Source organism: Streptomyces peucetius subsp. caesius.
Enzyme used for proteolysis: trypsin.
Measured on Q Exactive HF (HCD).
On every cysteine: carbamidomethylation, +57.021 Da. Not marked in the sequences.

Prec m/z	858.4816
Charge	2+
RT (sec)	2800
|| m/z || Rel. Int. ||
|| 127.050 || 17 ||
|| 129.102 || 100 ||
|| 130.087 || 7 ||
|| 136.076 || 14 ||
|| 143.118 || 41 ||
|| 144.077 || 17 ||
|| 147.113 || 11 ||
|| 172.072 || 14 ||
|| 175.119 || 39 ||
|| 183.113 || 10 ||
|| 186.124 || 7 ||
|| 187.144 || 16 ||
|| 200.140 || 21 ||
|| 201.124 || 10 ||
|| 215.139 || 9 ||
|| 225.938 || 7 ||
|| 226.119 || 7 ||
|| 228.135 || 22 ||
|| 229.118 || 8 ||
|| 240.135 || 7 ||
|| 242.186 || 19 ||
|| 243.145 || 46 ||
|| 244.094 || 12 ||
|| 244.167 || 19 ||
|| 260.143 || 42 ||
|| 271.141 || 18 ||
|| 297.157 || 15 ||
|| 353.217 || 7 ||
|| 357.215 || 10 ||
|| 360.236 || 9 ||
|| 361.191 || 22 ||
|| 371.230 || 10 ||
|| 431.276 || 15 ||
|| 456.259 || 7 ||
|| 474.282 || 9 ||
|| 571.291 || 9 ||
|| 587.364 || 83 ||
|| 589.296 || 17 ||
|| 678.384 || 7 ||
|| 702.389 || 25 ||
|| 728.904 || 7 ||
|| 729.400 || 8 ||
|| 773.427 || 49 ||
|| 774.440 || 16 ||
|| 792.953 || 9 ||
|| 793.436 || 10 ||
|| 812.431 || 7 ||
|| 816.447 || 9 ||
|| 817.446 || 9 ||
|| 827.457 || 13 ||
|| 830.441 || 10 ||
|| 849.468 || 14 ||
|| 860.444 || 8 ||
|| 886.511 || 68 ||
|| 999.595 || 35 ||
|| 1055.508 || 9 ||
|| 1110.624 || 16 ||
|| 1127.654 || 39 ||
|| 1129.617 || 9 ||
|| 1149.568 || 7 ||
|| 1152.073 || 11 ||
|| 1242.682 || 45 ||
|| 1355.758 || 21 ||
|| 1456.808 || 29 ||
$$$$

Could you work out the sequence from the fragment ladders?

Given a precursor m/z of 858.4816 and a charge of 2+, the neutral mass equals 1714.949 Da.

Starting from water plus a proton (19.018), the y series reads from the C-terminus:
y1 175.119: +156.101 = R
y3 360.236: +185.117 = a gap that may be G + K (this step gives no order)
y4 431.276: +71.040 = A
y? 587.364: +156.088 = a gap that may be R, or G + V (this step gives no order)
y? 702.389: +115.025 = D
y? 773.427: +71.038 = A
y? 886.511: +113.084 = L/I
y? 999.595: +113.084 = L/I
y? 1127.654: +128.059 = Q
y? 1242.682: +115.028 = D
y? 1355.758: +113.076 = L/I
y? 1456.808: +101.050 = T
Whole peptide (MH+) minus the last y ion: 259.15 = a gap that may be K + M (this step gives no order)

b series read N-terminus first; origin at a proton (1.007):
b2 260.143: +259.136 = a gap that may be K + M (this step gives no order)
b3 361.191: +101.048 = T
b5 589.296: +228.105 = a gap that may be D + L/I, or E + V, or M + P, or N + N (this step gives no order)
b7 830.441: +241.145 = a gap that may be L/I + Q (this step gives no order)

Reading, N- to C-terminus: [259.136]TLDQLLAD[156.088]A[185.117]R (unresolved stretches are given as masses). L is written for L/I.

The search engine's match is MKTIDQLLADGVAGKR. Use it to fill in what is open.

The gap of 259.136 is MK, calculated 259.135.
The gap of 156.088 is GV, calculated 156.090.
The gap of 185.117 is GK, calculated 185.116.
The whole peptide comes to 1714.940 Da, against 1714.949 measured.

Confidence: near certain
Fragment annotation: y_1 = 175.119, int GK = 186.124, int TI-CO = 187.144, int ID-CO = 201.124, int TI = 215.139, int GVA = 228.135, int ID = 229.118, int DQ = 244.094, b_2 = 260.143, y_3 = 360.236, b_3 = 361.191, y_4 = 431.276, b_4-H2O = 456.259, b_5-H2O = 571.291, y_6 = 587.364, b_5 = 589.296, y_13++ = 678.384, y_7 = 702.389, y_14++ = 728.904, y_14++ 13C = 729.400, y_8 = 773.427, y_15++ = 792.953, b_7-H2O = 812.431, b_7 = 830.441, precursor-H2O++ = 849.468, y_9 = 886.511, y_10 = 999.595, y_11-NH3 = 1110.624, y_11 = 1127.654, y_12 = 1242.682, y_13 = 1355.758, y_14 = 1456.808